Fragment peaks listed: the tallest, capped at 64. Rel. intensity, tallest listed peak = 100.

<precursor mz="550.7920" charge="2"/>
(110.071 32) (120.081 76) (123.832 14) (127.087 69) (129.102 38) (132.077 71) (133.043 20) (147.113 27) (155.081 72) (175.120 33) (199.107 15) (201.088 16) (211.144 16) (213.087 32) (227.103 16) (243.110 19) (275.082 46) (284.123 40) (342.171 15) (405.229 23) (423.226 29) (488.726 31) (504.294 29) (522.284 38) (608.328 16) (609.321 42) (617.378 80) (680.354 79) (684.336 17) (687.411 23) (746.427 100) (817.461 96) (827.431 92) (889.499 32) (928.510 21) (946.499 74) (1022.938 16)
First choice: GPEAELVVMR, probability 99%
Mods: none
Cleavages seen: 8 of 9
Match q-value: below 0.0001
Organism: Homo sapiens
Observed mass: 1099.569 Da
Fragment matches: y1 (175.120) | y3 (405.229) | y4 (504.294) | y5 (617.378) | y6 (746.427) | y7 (817.461) | y8 (946.499) | y9²⁺ (522.284) | b2 (155.081) | b3 (284.123) | y8-H2O (928.510) | a2 (127.087) | internal PE-CO (199.107) | internal EA (201.088) | internal PE (227.103)

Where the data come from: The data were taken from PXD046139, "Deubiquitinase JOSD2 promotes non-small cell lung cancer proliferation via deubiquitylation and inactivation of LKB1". Sample origin: Homo sapiens. Protease used: trypsin. Instrument: Q Exactive Plus (fragmentation by HCD).